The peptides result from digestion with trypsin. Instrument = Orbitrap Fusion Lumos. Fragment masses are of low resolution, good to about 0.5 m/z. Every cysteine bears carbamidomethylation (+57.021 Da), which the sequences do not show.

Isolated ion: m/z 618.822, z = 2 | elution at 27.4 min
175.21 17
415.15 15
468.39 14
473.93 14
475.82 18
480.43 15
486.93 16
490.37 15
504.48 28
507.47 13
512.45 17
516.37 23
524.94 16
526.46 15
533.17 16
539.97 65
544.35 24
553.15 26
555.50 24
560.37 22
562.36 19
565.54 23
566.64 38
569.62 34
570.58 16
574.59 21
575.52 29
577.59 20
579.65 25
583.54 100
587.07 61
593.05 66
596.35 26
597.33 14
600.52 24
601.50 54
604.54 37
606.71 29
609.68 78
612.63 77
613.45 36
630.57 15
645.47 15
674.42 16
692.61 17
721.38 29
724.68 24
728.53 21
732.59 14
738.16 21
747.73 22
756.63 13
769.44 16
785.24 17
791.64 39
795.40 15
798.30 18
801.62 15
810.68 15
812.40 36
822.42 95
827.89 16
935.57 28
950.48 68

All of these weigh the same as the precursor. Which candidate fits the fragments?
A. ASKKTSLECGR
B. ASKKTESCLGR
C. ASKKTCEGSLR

ASKKTESCLGR, labeled B. In terms of matched b and y ions, the counts are 9 for A, 11 for B and 9 for C.

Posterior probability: 99%
Ions assigned: 175.21: y1 | 721.38: y6 | 822.42: y7 | 950.48: y8 | 475.82: y8++ | 539.97: y9++ | 583.54: y10++ | 415.15: b4 | 516.37: b5 | 645.47: b6 | 732.59: b7 | 609.68: precursor-H2O++